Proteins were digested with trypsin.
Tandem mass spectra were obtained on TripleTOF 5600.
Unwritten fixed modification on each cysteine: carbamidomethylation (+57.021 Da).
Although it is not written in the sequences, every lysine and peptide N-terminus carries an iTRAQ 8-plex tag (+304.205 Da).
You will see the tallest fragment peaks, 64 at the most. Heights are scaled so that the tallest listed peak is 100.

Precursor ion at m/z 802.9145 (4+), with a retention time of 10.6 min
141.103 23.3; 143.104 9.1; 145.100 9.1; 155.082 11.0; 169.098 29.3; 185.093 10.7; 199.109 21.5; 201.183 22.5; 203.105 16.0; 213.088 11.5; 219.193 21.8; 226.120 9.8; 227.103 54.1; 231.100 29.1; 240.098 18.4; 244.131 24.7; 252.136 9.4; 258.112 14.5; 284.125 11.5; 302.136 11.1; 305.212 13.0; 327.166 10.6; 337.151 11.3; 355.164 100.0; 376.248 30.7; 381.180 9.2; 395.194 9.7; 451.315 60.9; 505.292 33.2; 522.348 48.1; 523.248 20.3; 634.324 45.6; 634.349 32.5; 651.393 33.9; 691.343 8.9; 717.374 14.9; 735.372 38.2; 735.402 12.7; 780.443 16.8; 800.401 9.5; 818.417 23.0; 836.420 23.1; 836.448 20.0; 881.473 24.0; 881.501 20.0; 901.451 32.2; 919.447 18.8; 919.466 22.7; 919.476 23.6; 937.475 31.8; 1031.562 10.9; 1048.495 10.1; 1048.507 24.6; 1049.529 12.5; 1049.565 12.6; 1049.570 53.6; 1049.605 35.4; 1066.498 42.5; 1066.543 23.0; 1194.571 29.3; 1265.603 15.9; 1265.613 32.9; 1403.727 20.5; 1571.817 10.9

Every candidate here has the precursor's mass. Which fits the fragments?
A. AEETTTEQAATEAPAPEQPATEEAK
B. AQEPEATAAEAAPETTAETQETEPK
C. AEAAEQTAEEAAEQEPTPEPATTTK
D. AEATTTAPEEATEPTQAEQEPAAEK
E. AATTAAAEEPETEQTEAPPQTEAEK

A. Matching the b and y ions to the spectrum gives 15 for A, 2 for B, 3 for C, 4 for D and 6 for E.

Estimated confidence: secure, 99%
What each peak is: 451.315 y1, 227.103 PE internal, 1049.570 y7, 522.348 y2, 634.324 b3, 1066.498 b7, 735.372 b4, 651.393 y3, 505.292 b2, 1265.613 b9, 937.475 b6, 376.248 b1, 1194.571 b8, 1048.507 b7-18, 881.473 y5, 836.420 b5, 818.417 b5-18, 919.466 b6-18, 1403.727 y10, 523.248 PAPEQ internal, 780.443 y4, 717.374 b4-18, 305.212 tag ion, 1031.562 y7-18, 1571.817 y12